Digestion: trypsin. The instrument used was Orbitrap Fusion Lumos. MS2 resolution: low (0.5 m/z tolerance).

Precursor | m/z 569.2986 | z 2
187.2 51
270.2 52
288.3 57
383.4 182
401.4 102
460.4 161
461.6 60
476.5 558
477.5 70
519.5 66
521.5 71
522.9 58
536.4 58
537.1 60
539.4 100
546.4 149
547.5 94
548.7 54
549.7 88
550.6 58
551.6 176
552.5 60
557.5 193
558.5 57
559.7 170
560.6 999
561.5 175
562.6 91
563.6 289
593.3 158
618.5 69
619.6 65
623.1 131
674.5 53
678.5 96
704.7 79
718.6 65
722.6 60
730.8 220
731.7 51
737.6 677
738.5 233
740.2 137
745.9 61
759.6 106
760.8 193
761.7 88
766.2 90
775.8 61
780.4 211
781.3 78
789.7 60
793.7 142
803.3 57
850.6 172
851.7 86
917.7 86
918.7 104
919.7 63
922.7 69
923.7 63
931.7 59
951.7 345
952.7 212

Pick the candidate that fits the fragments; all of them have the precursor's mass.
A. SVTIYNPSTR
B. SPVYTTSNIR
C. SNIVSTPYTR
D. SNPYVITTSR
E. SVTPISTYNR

Result: A, SVTIYNPSTR.

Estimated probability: 98%
Assignments:
b2+ 187.2
b3-H2O+ 270.2
b3+ 288.3
b4-H2O+ 383.4
b4+ 401.4
y4+ 460.4
y4+ 13C 461.6
y8++ 476.5
b5-H2O+ 546.4
precursor-H2O++ 560.6
b6+ 678.5
y6+ 737.6
y6+ 13C 738.5
y7+ 850.6
y7+ 13C 851.7
y8+ 951.7
y8+ 13C 952.7